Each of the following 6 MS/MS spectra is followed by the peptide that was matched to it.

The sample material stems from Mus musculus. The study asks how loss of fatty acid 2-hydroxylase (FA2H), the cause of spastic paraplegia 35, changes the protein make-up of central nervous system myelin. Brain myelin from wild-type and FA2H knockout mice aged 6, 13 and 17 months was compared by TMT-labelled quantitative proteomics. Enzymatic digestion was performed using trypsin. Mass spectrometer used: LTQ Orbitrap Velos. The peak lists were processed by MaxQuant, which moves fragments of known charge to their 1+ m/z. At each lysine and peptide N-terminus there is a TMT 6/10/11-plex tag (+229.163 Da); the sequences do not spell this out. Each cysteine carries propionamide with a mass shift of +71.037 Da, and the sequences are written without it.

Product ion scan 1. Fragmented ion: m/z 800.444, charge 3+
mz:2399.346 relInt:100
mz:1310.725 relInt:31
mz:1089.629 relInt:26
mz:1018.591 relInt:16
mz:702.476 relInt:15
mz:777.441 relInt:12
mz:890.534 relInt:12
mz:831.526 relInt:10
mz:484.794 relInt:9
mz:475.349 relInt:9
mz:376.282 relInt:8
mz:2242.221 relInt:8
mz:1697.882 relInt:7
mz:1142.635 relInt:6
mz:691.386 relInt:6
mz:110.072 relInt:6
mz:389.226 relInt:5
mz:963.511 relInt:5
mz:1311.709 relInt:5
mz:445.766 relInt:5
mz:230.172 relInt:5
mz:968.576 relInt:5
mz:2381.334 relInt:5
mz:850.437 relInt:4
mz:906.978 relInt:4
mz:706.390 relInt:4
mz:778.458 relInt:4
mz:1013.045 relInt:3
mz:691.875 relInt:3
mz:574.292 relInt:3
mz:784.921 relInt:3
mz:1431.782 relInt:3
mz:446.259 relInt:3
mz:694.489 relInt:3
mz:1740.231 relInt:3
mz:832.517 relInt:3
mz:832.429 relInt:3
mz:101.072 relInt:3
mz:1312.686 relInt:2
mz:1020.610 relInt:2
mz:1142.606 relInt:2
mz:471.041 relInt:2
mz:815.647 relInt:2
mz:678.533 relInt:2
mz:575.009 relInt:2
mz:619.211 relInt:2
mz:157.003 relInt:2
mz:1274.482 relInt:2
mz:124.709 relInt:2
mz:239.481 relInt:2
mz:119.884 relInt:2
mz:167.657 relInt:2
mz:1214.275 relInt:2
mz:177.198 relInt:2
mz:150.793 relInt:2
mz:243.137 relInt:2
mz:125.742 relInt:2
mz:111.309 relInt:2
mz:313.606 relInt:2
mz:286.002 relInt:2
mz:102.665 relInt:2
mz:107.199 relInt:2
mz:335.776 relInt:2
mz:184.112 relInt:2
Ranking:
  TVFEALQAPACHENLVK (99%)
Chemical formula: C102[13C]8H177N25[15N]2O30S | Theoretical neutral mass: 2398.3084 Da | Explained intensity: 71% | Backbone bonds with an ion: 11 of 16
Fragment matches: 101.072 = immonium Q; 110.072 = immonium H; 230.172 = intact tag; 376.282 = y1; 475.349 = y2; 484.794 = y6^2+; 691.386 = y10^2+; 702.476 = y4; 706.390 = b4; 777.441 = b5; 784.921 = b12^2+; 831.526 = y5; 890.534 = b6; 968.576 = y6; 1018.591 = b7; 1089.629 = b8; 1142.635 = y7; 1310.725 = y9; 1431.782 = b11; 1697.882 = b13; 2399.346 = parent

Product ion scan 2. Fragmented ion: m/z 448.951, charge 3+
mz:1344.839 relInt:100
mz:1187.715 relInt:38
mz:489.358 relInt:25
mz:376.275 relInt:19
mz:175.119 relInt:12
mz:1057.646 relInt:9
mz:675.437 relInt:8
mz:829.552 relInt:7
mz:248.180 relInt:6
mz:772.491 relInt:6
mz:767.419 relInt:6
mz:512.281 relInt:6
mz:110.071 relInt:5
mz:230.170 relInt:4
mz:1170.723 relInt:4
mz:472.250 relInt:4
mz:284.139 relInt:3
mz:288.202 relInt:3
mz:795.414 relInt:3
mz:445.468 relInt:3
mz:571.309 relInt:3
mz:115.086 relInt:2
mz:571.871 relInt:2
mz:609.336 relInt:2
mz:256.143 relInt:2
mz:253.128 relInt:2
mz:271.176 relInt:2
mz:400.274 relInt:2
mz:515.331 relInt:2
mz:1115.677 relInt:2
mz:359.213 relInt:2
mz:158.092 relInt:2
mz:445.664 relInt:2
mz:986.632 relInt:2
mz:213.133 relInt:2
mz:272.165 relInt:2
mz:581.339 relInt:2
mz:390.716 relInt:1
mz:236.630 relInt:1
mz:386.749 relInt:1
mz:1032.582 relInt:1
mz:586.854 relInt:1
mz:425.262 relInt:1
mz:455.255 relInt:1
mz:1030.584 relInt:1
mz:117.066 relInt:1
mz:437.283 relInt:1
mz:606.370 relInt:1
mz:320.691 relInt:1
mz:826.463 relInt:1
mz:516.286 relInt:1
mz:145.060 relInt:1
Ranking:
  ELKPMLR (90%)
Chemical formula: C55[13C]8H111N13[15N]2O14S | Theoretical neutral mass: 1343.8365 Da | Explained intensity: 46% | Backbone bonds with an ion: 5 of 6
Fragment matches: 158.092 = y1-17; 175.119 = y1; 230.170 = intact tag; 271.176 = y2-17; 288.202 = y2; 359.213 = b1; 437.283 = y5^2+; 516.286 = y4; 829.552 = b3; 986.632 = y6; 1057.646 = b5; 1170.723 = b6; 1344.839 = parent

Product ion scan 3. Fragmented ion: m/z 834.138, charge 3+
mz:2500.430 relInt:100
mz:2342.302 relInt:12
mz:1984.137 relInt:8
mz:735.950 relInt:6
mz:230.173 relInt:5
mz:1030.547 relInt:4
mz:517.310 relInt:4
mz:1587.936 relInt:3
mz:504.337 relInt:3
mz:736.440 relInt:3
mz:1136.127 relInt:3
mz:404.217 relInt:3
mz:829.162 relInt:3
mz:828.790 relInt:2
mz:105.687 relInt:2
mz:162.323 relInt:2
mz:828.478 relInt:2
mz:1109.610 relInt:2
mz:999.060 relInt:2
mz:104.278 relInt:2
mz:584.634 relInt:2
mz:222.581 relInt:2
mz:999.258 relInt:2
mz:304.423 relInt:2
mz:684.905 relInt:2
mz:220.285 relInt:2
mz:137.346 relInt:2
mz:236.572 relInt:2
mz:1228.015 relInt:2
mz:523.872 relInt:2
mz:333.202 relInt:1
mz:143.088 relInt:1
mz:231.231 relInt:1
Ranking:
  CIPALDSLKPANEDQK (90%)
Chemical formula: C101[13C]12H189N24[15N]3O33S | Theoretical neutral mass: 2499.3975 Da | Explained intensity: 73% | Backbone bonds with an ion: 5 of 15
Fragment matches: 230.173 = intact tag; 404.217 = b1; 504.337 = y2; 517.310 = b2; 735.950 = b9^2+; 828.478 = parent-17^3+; 999.060 = b14^2+; 1030.547 = y7; 1587.936 = y10; 1984.137 = y14; 2500.430 = parent

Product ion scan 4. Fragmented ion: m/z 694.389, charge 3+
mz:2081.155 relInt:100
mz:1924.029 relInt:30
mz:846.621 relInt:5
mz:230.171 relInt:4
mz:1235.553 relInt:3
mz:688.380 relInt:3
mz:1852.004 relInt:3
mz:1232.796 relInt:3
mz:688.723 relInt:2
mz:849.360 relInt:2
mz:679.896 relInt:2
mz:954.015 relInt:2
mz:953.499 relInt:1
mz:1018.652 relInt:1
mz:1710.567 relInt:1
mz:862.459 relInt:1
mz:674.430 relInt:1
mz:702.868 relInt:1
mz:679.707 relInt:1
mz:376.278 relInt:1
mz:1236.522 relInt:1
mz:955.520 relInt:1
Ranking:
  CNTDDTIGDLKK (90%)
Chemical formula: C80[13C]12H156N19[15N]3O29S | Theoretical neutral mass: 2080.1443 Da | Explained intensity: 73% | Backbone bonds with an ion: 4 of 11
Fragment matches: 230.171 = intact tag; 376.278 = y1; 688.380 = parent-18^3+; 688.723 = parent-17^3+; 846.621 = y3; 849.360 = b5; 1018.652 = y5; 1232.796 = y7; 1235.553 = b9; 2081.155 = parent

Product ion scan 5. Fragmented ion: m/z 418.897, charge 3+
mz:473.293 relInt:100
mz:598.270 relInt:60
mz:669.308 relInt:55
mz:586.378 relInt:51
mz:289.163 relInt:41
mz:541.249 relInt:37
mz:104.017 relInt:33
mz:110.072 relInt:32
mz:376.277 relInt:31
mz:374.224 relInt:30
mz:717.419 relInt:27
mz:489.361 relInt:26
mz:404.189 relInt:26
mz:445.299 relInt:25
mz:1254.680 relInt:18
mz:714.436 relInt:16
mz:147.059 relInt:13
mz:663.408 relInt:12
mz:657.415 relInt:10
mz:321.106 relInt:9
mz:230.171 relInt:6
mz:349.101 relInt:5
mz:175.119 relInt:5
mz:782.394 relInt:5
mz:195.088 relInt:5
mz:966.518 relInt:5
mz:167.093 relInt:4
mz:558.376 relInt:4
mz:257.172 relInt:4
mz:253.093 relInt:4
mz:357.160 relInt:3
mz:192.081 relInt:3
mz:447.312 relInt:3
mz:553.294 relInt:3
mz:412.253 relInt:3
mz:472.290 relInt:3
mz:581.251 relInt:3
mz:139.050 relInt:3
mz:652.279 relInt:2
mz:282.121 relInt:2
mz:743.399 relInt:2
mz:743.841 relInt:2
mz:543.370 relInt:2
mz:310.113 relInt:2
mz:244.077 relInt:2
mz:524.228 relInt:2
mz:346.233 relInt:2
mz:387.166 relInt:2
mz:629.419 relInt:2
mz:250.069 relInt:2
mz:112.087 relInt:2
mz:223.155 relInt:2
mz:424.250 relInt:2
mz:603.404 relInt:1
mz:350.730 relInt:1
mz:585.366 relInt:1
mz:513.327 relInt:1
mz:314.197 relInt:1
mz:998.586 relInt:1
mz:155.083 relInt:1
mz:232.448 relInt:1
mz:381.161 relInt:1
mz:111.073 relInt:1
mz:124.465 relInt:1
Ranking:
  SGVLAGHDNR (99%)
Chemical formula: C49[13C]4H88N17[15N]O17 | Theoretical neutral mass: 1253.6679 Da | Explained intensity: 71% | Backbone bonds with an ion: 8 of 9
Fragment matches: 110.072 = immonium H; 112.087 = immonium R-17; 167.093 = int(GH-28); 175.119 = y1; 195.088 = int(GH); 230.171 = intact tag; 253.093 = int(HD); 289.163 = y2; 310.113 = int(GHD); 346.233 = a2; 374.224 = b2; 387.166 = y3-17; 404.189 = y3; 445.299 = a3; 473.293 = b3; 541.249 = y4; 586.378 = b4; 598.270 = y5; 629.419 = a5; 652.279 = y6-17; 657.415 = b5; 669.308 = y6; 714.436 = b6; 782.394 = y7; 966.518 = b8; 1254.680 = parent

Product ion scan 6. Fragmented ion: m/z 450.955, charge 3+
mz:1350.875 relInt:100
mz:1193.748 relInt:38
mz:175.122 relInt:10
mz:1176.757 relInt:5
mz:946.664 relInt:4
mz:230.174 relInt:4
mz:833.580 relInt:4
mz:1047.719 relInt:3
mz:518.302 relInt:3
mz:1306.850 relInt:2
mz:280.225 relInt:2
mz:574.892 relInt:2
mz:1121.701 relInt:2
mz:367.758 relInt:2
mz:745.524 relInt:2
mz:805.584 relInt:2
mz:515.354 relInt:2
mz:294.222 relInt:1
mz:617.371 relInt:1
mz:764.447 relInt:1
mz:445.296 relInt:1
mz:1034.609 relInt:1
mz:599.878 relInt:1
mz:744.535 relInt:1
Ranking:
  KFVLTER (98%)
Chemical formula: C57[13C]8H109N13[15N]2O15 | Theoretical neutral mass: 1349.8437 Da | Explained intensity: 73% | Backbone bonds with an ion: 6 of 6
Fragment matches: 175.122 = y1; 230.174 = intact tag; 294.222 = b1^2+; 367.758 = b2^2+; 515.354 = b5-18^2+; 518.302 = y4; 617.371 = y5; 764.447 = y6; 805.584 = a3; 833.580 = b3; 946.664 = b4; 1047.719 = b5; 1176.757 = b6; 1350.875 = parent